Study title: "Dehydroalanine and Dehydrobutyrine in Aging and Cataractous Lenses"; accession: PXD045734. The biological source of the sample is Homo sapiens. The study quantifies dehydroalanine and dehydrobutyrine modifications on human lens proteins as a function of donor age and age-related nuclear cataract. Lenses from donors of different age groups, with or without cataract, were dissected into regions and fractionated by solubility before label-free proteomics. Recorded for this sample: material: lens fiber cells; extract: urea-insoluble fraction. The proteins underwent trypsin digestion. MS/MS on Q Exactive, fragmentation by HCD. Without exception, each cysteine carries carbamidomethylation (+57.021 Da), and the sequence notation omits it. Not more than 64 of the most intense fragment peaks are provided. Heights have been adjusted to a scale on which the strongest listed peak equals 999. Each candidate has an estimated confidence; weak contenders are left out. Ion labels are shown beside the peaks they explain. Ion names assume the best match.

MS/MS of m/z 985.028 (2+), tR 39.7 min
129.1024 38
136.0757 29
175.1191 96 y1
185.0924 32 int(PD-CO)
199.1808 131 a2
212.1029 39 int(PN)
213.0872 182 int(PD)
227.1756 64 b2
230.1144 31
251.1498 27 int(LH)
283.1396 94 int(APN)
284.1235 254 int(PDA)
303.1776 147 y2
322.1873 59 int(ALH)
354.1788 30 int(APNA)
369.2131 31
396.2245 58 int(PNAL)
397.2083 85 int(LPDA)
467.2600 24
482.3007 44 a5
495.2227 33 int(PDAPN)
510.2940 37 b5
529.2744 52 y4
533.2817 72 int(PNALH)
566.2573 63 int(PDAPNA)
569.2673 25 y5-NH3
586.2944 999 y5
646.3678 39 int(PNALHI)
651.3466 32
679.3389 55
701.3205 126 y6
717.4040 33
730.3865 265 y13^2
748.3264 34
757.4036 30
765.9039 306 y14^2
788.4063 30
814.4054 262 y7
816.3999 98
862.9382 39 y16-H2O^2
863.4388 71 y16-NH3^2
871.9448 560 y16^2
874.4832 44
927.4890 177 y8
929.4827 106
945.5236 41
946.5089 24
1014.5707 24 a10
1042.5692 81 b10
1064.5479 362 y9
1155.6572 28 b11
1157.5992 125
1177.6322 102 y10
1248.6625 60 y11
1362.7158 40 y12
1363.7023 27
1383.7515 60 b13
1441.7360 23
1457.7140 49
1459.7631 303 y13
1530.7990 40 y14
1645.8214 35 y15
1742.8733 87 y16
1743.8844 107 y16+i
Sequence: LLPDAPNALHILDGPEQR
Posterior probability: 0.99
Modifications: none | Molecular formula: C87H141N25O27 | Theoretical neutral mass: 1968.0429 Da | Backbone bonds with an ion: 15 of 17 | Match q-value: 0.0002 | Order not shown by the fragments: P15-E16